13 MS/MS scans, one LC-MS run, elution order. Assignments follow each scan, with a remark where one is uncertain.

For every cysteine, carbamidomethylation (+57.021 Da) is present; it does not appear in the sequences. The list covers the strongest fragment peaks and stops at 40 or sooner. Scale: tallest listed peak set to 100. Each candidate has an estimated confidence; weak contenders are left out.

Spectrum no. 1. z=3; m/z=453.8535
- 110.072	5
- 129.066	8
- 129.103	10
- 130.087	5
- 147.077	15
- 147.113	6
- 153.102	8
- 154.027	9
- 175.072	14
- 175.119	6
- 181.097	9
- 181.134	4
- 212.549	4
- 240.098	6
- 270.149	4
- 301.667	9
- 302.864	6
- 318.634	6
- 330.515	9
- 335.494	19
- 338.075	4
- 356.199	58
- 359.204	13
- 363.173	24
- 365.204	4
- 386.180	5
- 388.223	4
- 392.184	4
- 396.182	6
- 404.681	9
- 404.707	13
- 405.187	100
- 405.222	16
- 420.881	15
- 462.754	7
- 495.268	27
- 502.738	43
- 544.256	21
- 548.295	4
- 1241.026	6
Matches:
1) SST[+79.9663]PPRQS[+79.9663]PSR 0.98
Fragment matches: 147.077 (a2+); 175.072 (b2+); 175.119 (y1+); 318.634 (y5-H2O++); 335.494 (y8+++); 338.075 (b3-H2O+); 359.204 (y3+); 405.222 (y7-H3PO4++); 502.738 (y8++); 544.256 (y9-H3PO4++)

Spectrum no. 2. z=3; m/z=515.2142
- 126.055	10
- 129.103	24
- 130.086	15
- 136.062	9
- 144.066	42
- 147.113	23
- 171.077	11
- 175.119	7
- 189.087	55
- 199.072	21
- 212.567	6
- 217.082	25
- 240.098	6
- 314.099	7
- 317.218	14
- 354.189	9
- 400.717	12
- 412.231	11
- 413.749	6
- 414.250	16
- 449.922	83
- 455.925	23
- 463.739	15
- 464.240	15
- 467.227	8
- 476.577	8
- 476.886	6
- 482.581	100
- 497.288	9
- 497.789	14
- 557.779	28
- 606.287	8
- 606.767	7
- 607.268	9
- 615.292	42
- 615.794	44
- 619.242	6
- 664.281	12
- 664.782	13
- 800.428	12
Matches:
1) DTDSTGS[+79.9663]PDRDGIK 0.85
2) none of these 0.15
Fragment matches: 129.103 (y1-H2O+); 130.086 (y1-NH3+); 147.113 (y1+); 189.087 (a2+); 199.072 (b2-H2O+); 217.082 (b2+); 314.099 (b3-H2O+); 317.218 (y3+); 400.717 (y7++); 463.739 (y9-H3PO4++); 464.240 (y9-H3PO4++ isotope); 557.779 (y11-H3PO4++); 606.767 (y11++); 607.268 (y11++ isotope); 615.292 (y12-H3PO4++); 615.794 (y12-H3PO4++ isotope); 664.281 (y12++); 664.782 (y12++ isotope); 800.428 (y7+)

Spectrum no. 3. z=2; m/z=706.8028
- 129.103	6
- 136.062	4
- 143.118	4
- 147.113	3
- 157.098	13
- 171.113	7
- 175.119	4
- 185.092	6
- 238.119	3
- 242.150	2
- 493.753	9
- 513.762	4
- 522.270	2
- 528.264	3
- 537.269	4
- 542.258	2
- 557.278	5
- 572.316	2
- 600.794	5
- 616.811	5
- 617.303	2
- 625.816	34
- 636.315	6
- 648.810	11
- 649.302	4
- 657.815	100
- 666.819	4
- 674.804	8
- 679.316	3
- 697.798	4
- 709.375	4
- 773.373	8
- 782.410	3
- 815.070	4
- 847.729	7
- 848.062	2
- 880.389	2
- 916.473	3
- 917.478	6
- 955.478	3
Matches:
1) GGSSAS[+79.9663]LHNSLM[+15.9949]R 0.98
Fragment matches: 175.119 (y1+); 513.762 (y9-H3PO4++); 522.270 (y4+); 542.258 (b7-H3PO4+); 557.278 (y10-H3PO4++); 572.316 (y5-CH4SO+); 600.794 (y11-H3PO4++); 636.315 (y5+); 657.815 (prec-H3PO4++); 674.804 (prec-CH4SO++); 679.316 (b8-H3PO4+); 697.798 (prec-H2O++); 709.375 (y6-CH4SO+); 773.373 (y6+); 880.389 (b10-H3PO4+); 955.478 (y8-H3PO4+)

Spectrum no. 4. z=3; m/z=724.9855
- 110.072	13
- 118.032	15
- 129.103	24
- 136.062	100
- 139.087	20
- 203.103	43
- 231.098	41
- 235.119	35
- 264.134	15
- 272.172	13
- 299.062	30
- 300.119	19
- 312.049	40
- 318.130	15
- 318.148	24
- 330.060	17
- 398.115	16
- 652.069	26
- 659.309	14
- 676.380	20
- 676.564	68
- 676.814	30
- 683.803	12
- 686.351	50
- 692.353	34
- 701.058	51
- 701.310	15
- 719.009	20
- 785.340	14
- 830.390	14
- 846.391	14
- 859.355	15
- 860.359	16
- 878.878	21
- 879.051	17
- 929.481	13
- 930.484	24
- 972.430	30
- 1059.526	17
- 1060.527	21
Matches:
1) TESVTSGPM[+15.9949]SPEGSPSKS[+79.9663]PSK 0.25
2) TESVTSGPM[+15.9949]SPEGS[+79.9663]PSKSPSK 0.15
3) TESVTSGPM[+15.9949]S[+79.9663]PEGSPSKSPSK 0.05
4) TESVTSGPM[+15.9949]SPEGSPS[+79.9663]KSPSK 0.05
5) none of these 0.50
Fragment matches (best match): 129.103 (y1-H2O+); 203.103 (a2+); 231.098 (b2+); 300.119 (b3-H2O+); 318.130 (b3+); 878.878 (y17++)

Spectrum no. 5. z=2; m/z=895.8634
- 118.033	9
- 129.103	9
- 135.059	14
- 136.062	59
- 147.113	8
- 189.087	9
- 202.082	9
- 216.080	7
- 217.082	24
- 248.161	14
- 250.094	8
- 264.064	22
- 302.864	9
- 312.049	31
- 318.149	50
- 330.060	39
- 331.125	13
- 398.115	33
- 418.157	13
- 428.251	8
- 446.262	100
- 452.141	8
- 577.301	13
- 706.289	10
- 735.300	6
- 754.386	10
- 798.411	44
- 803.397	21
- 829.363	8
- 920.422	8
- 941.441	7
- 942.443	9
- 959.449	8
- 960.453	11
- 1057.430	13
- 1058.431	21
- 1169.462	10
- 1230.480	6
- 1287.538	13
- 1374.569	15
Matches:
1) SENSSTQSS[+79.9663]PEMPTTK 0.70
2) SENSSTQS[+79.9663]SPEMPTTK 0.30
Fragment matches (best match): 129.103 (y1-H2O+); 147.113 (y1+); 189.087 (a2+); 217.082 (b2+); 248.161 (y2+); 331.125 (b3+); 418.157 (b4+); 428.251 (y4-H2O+); 446.262 (y4+); 577.301 (y5+); 803.397 (y7+); 959.449 (y9-H3PO4+); 1057.430 (y9+)

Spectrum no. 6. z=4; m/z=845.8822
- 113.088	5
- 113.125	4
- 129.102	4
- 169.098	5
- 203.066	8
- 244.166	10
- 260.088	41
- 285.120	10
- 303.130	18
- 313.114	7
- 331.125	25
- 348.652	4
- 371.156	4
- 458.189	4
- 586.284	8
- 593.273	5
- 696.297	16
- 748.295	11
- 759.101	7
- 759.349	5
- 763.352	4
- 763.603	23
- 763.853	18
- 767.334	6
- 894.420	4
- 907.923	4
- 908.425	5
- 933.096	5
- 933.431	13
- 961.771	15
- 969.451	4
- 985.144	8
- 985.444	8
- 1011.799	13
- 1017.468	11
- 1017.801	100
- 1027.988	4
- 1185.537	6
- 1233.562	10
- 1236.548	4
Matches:
1) SDGAPASDSKPGSSEAAPSSKETPAATEAPSST[+79.9663]PK 0.35
2) SDGAPASDSKPGSSEAAPSSKETPAATEAPSS[+79.9663]TPK 0.15
3) SDGAPASDSKPGSSEAAPSSKETPAATEAPS[+79.9663]STPK 0.10
4) none of these 0.40
Fragment matches (best match): 129.102 (y1-H2O+); 203.066 (b2+); 244.166 (y2+); 260.088 (b3+); 303.130 (a4+); 313.114 (b4-H2O+); 331.125 (b4+); 348.652 (y6++); 371.156 (internal PASD); 458.189 (internal PASDS); 586.284 (internal PASDSK); 696.297 (y6+); 767.334 (y7+); 933.431 (y18++); 1017.468 (y31+++); 1236.548 (y12+)

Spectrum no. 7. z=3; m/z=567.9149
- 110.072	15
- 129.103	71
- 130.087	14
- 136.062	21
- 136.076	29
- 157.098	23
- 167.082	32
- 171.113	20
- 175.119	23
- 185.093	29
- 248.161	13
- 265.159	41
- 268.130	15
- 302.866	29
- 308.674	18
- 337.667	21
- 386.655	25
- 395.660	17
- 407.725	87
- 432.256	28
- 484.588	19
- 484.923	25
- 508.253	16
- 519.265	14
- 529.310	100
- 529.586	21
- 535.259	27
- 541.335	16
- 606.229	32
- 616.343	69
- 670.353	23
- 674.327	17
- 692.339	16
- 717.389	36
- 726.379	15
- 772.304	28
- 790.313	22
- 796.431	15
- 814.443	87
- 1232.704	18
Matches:
1) SGKS[+79.9663]PS[+79.9663]PSPTSPGSLR 0.55
2) S[+79.9663]GKSPS[+79.9663]PSPTSPGSLR 0.15
3) S[+79.9663]GKS[+79.9663]PSPSPTSPGSLR 0.15
4) none of these 0.15
Fragment matches (best match): 157.098 (internal PS-CO); 167.082 (internal PS-H2O); 175.119 (y1+); 185.093 (internal PS); 265.159 (y5++); 308.674 (y6++); 395.660 (b8-H3PO4++); 407.725 (y8++); 432.256 (y4+); 529.310 (y5+); 535.259 (prec-H3PO4+++); 606.229 (b6-H3PO4+); 616.343 (y6+); 717.389 (y7+); 790.313 (b8-H3PO4+); 796.431 (y8-H2O+); 814.443 (y8+)

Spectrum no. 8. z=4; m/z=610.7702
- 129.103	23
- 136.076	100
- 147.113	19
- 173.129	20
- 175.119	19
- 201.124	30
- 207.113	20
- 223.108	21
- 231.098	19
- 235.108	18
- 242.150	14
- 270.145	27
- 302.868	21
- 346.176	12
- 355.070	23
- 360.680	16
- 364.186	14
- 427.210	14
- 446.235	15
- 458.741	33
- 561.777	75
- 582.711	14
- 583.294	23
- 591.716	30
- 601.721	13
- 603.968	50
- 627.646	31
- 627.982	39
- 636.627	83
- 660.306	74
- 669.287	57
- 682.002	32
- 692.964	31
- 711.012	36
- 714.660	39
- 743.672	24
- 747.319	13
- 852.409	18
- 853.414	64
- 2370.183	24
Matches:
1) LSYAGGRPPS[+79.9663]YAGS[+79.9663]PVHHAAER 0.45
2) LSYAGGRPPSY[+79.9663]AGS[+79.9663]PVHHAAER 0.35
3) LSYAGGRPPS[+79.9663]Y[+79.9663]AGSPVHHAAER 0.10
Fragment matches (best match): 136.076 (imm. Y); 173.129 (a2+); 175.119 (y1+); 201.124 (b2+); 346.176 (b3-H2O+); 360.680 (y6++); 364.186 (b3+); 446.235 (y4+); 458.741 (y8++); 583.294 (y5+); 669.287 (y18+++); 692.964 (y19+++); 747.319 (y20+++)

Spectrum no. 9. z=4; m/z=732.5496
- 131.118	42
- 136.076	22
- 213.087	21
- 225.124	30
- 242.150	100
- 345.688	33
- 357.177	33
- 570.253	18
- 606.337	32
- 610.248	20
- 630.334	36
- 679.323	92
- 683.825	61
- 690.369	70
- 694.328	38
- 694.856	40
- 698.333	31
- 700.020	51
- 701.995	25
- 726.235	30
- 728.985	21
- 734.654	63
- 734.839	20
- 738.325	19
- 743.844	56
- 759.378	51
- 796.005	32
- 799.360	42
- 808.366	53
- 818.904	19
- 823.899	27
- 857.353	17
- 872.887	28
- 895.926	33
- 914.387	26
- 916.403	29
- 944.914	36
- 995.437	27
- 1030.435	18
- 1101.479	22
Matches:
1) LQDS[+79.9663]SDPDTGSEEEGSSRLS[+79.9663]PPHSPR 0.20
2) LQDSS[+79.9663]DPDTGSEEEGSSRLS[+79.9663]PPHSPR 0.15
3) LQDS[+79.9663]SDPDTGSEEEGSS[+79.9663]RLSPPHSPR 0.15
4) LQDS[+79.9663]SDPDTGSEEEGS[+79.9663]SRLSPPHSPR 0.15
5) none of these 0.35
Fragment matches (best match): 213.087 (internal DP); 225.124 (b2-NH3+); 242.150 (b2+); 345.688 (y6++); 357.177 (b3+); 630.334 (y12-H3PO4++); 679.323 (y12++); 690.369 (y6+); 694.856 (y13-H3PO4++); 726.235 (b6+); 734.654 (y20+++); 734.839 (y13-H2O++); 743.844 (y13++); 799.360 (y14-H2O++); 808.366 (y14++); 823.899 (y15-H3PO4++); 872.887 (y15++); 895.926 (y17-H3PO4++); 916.403 (y16++); 944.914 (y17++); 995.437 (y18++); 1101.479 (y20++)

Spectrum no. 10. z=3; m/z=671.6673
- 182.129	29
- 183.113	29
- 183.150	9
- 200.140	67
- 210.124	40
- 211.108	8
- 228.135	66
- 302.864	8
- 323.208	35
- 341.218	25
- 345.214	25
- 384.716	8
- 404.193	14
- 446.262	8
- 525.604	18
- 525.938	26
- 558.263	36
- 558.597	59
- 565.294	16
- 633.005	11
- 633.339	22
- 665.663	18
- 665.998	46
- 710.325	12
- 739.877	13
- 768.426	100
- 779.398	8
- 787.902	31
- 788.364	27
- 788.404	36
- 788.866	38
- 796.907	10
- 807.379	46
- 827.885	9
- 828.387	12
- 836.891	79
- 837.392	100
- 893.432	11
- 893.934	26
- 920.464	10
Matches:
1) QVLPPGTSHFT[+79.9663]PPQTPTK 0.65
2) QVLPPGTS[+79.9663]HFTPPQTPTK 0.15
3) QVLPPGT[+79.9663]SHFTPPQTPTK 0.05
Fragment matches (best match): 200.140 (a2+); 210.124 (b2-H2O+); 211.108 (b2-NH3+); 228.135 (b2+); 323.208 (b3-H2O+); 341.218 (b3+); 345.214 (y3+); 384.716 (y7++); 446.262 (y4+); 558.263 (y15+++); 558.597 (y15+++ isotope); 665.663 (prec-H2O+++); 665.998 (prec-NH3+++); 768.426 (y7+); 787.902 (y15-H3PO4++); 788.364 (y14++); 788.404 (y15-H3PO4++ isotope); 788.866 (y14++ isotope); 827.885 (y15-H2O++); 828.387 (y15-H2O++ isotope); 836.891 (y15++); 837.392 (y15++ isotope); 893.432 (y16++)

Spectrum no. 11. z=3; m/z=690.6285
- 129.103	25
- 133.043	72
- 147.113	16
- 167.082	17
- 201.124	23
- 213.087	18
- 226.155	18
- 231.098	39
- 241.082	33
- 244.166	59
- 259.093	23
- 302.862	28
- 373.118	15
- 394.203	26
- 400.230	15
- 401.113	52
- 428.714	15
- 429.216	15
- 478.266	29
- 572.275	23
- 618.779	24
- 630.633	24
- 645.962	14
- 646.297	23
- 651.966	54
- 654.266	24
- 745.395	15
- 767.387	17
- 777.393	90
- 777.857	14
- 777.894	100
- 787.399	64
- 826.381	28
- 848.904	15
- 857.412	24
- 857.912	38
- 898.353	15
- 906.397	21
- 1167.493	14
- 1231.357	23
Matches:
1) EECPRPM[+15.9949]SIS[+79.9663]PPDFSPK 0.90
2) EECPRPM[+15.9949]S[+79.9663]ISPPDFSPK 0.05
Fragment matches (best match): 129.103 (y1-H2O+); 133.043 (imm. C(cam)); 147.113 (y1+); 201.124 (internal SI); 213.087 (internal PD); 226.155 (y2-H2O+); 231.098 (a2+); 241.082 (b2-H2O+); 244.166 (y2+); 259.093 (b2+); 394.203 (y7++); 401.113 (b3-H2O+); 428.714 (y8-H3PO4++); 429.216 (y8-H3PO4++ isotope); 478.266 (y4+); 654.266 (b5-H2O+); 777.393 (y14-H3PO4++); 777.857 (y13++); 777.894 (y14-H3PO4++ isotope); 787.399 (y7+); 826.381 (y14++); 857.412 (y15-H3PO4++); 857.912 (y15-H3PO4++ isotope); 898.353 (b7-H2O+); 906.397 (y15++)

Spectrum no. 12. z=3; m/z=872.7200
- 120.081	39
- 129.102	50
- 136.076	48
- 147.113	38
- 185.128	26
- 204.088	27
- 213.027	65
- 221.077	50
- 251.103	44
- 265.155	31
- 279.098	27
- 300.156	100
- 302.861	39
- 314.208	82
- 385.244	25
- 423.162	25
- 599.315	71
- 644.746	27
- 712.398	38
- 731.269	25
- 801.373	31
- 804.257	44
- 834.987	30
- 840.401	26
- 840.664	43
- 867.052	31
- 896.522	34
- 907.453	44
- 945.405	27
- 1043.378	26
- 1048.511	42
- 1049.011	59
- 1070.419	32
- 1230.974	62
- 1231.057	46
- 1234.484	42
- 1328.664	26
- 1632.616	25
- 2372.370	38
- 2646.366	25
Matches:
1) DTHS[+79.9663]PDAPAASGTSESEALISHLDK 0.70
2) DT[+79.9663]HSPDAPAASGTSESEALISHLDK 0.15
Fragment matches (best match): 129.102 (y1-H2O+); 147.113 (y1+); 314.208 (internal LIS); 385.244 (internal ALIS); 423.162 (b4-H3PO4+); 599.315 (y5+); 644.746 (b13++); 712.398 (y6+); 804.257 (b7+); 867.052 (prec-NH3+++); 896.522 (y8+); 945.405 (b10-H3PO4+); 1043.378 (b10+); 1048.511 (y21++); 1049.011 (y21++ isotope); 1328.664 (y12+)

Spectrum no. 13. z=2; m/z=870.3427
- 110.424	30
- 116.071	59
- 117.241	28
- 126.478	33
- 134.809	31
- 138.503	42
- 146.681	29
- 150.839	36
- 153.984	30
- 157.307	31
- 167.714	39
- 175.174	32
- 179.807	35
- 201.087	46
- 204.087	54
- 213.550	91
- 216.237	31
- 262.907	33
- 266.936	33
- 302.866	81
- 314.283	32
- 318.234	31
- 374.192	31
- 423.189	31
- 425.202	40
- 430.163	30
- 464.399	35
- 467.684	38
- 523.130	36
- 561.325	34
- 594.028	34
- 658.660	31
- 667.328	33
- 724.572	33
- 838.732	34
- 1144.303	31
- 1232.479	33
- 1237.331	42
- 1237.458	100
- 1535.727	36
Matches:
1) [-17.0265]-QLAELETEDGMQES[+79.9663]P 0.55
2) [-17.0265]-QLAELET[+79.9663]EDGMQESP 0.05
3) none of these 0.40
Fragment matches (best match): 116.071 (y1+); 425.202 (b4+); 667.328 (b6+)

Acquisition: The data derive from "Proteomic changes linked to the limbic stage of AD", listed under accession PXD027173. This sample is of Homo sapiens origin. Sample conditions: material: brain tissue, entorhinal cortex; clinical group: Alzheimer's disease (Braak stage III-IV); extract: Fe(III)-IMAC phosphopeptide enrichment. Proteins were cut into peptides with trypsin. Fragmentation was carried out by HCD, with Q Exactive HF as the instrument.